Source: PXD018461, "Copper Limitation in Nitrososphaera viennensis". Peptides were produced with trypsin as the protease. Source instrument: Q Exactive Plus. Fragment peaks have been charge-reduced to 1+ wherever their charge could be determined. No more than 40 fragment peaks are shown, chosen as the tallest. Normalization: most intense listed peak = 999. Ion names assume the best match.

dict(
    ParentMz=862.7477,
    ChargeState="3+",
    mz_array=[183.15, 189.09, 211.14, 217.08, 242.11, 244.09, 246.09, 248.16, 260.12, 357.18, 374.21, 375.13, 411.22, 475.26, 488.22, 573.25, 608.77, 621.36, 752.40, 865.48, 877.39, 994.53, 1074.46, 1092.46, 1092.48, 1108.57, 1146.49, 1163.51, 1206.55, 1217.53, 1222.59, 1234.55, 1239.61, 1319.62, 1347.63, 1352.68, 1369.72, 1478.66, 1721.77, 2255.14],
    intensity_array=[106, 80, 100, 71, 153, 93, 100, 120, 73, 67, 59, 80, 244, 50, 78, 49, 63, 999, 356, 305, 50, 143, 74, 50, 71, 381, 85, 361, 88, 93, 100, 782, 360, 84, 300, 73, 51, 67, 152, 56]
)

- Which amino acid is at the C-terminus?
  Lysine, i.e. K.

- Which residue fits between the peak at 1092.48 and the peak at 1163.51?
  The residue matching the gap of 71.03 is alanine (A), residue mass 71.04.

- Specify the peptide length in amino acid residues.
  22 residues.

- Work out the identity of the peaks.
  248.16 y2 +TK, 411.22 y3 +Y, 621.36 y5 +PI, 752.40 y6 +M, 865.48 y7 +L, 994.53 y8 +E, 1108.57 y9 +N, 1239.61 y10 +M, 1352.68 y11 +I, 217.08 b2 +SE, 877.39 b7, 1092.48 b9 +SQ, 1163.51 b10 +A, 1234.55 b11 +A, 1347.63 b12 +I, 1478.66 b13 +M, 1721.77 b15 +NE, 1222.59 y10-17, 1074.46 b9-18, 1146.49 b10-17, 573.25 b10-18(2+), 1217.53 b11-17, 608.77 b11-18(2+), 189.09 a2, 1206.55 a11, 183.15 internal-PI-28, 211.14 internal-PI, 244.09 internal-EN, 246.09 internal-MN, 357.18 internal-NEL, 374.21 internal-PIY, 375.13 internal-MNE, 475.26 internal-PIYT, 488.22 internal-IMNE

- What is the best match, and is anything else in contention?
  SENNFRESQAAIMNELMPIYTK
Posterior probability: 99%
Lower-ranked matches: none close

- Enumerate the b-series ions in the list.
  b2, b7, b9, b10, b11, b12, b13 and b15.

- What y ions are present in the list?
  y2, y3, y5, y6, y7, y8, y9, y10 and y11.

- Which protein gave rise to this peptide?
  Transcription regulator, TrmB (NVIE_007550, A0A060HHE0), residues 73 to 94.

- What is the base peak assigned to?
  The peak at m/z 621.36 is y5: the last 5 residues (PIYTK), charge 1+.